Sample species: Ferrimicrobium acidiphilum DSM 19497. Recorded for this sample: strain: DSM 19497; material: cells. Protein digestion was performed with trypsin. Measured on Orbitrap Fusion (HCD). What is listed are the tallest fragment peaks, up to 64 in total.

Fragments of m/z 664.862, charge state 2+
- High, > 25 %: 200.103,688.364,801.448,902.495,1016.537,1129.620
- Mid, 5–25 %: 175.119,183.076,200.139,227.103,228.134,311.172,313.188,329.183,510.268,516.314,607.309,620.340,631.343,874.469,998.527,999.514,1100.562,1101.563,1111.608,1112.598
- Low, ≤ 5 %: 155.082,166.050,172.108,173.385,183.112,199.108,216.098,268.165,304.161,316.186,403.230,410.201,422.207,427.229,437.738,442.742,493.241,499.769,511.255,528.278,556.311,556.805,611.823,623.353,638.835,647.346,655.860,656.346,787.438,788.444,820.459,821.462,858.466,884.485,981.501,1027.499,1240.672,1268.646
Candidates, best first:
1. AQINTIGDLVER | 0.99
Modifications: none
Elemental formula: C56H97N17O20
Intensity explained: 87%
Cleavages seen: 10 of 11
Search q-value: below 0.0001
Source protein: DNA-directed RNA polymerase subunit alpha (rpoA, A0A0D8FWV2)
Residues: 267-278
Taxon: Ferrimicrobium acidiphilum
Neutral mass: 1327.709 Da
Stretches of unproven order: A1-Q2
Matched peaks: 1016.537 y9 | 1129.620 y10 | 200.103 b2 | 688.364 y6 | 902.495 y8 | 801.448 y7 | 183.076 b2-17 | 516.314 y4 | 999.514 y9-17 | 1112.598 y10-17 | 998.527 y9-18 | 313.188 b3 | 200.139 int IN-28 | 631.343 y5 | 175.119 y1 | 329.183 int INT | 1111.608 y10-18 | 228.134 int IN | 510.268 b5-18 | 311.172 int INT-18 | 620.340 y11-18^2+ | 403.230 y3 | 556.311 y10-18^2+ | 556.805 y10-17^2+ | 528.278 b5 | 304.161 y2 | 216.098 int NT | 499.769 y9-18^2+ | 172.108 a2 | 623.353 b6-18 | 884.485 y8-18 | 511.255 b5-17 | 442.742 y8-18^2+ | 655.860 precursor-18^2+ | 656.346 precursor-17^2+ | 427.229 b4 | 410.201 b4-17